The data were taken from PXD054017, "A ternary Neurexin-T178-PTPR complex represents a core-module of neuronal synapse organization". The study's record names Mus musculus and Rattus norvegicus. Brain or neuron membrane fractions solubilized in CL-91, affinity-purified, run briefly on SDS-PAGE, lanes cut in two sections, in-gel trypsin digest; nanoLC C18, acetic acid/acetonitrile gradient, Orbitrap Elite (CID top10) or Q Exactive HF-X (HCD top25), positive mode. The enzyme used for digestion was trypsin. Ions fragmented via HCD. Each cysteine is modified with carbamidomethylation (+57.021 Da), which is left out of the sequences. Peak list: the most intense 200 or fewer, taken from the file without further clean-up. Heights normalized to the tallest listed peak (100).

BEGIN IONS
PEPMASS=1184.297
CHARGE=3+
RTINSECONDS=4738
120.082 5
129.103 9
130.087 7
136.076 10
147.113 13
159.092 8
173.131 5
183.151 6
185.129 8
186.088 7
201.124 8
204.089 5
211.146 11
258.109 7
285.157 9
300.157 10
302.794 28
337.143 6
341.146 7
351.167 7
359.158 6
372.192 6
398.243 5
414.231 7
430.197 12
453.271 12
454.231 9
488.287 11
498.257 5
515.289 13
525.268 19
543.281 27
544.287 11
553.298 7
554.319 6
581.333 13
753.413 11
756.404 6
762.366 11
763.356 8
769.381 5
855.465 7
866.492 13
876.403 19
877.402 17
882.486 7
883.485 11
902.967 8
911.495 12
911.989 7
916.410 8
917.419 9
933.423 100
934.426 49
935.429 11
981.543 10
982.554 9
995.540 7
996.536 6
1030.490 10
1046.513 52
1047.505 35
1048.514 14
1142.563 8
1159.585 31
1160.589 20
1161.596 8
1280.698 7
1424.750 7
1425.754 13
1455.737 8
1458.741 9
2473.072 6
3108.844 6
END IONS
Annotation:
| m/z | ion |
|---|---|
| 933.423 | y8 |
| 1046.513 | y9 |
| 934.426 | y8 13C |
| 1159.585 | y10 |
| 543.281 | b6 |
| 1160.589 | y10 13C |
| 876.403 | y7 |
| 525.268 | b6-H2O |
| 877.402 | y7 13C |
| 866.492 | b9 |
| 581.333 | int(PLLEQ) |
| 147.113 | y1 |
| 430.197 | y7-NH3²⁺ |
| 453.271 | int(PLLE) |
| 753.413 | b8 |
| 935.429 | y8 13C2 |
| 544.287 | b6 13C |
| 488.287 | y4 |
| 211.146 | int(PL) |
| 762.366 | y6 |
| 300.157 | int(LAD) |
| 917.419 | y8-NH3 13C |
| 1458.741 | y13 |
| 285.157 | int(VGQ) |
| 454.231 | b5-H2O |
| 129.103 | y1-H2O |
| 916.410 | y8-NH3 |
| 1161.596 | y10 13C2 |
| 185.129 | b2 |
| 1142.563 | y10-NH3 |
| 201.124 | int(LS) |
| 1424.750 | b14 |
| 186.088 | int(QG) |
| 130.087 | y1-NH3 |
| 258.109 | int(EQ) |
| 995.540 | b10 |
| 359.158 | int(AETG) |
| 996.536 | b10 13C |
| 183.151 | int(PL-CO) |
| 398.243 | int(IVGQ) |
| 173.131 | int(LS-CO) |
Proposed sequence: LAETGAPLLEQGMIVGQLSLADALIIGNCNNQVK
Certainty: 90%
Runners-up: none
Mods: only the fixed ones
Elemental formula: C153H260N42O50S2
Bonds covered: 14 of 33
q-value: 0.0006
Residues the ladder does not order: L1-A2, E3-A6, P7-L8, Q11-I14, V15-A21, D22-L24, C29-N30, N31-V33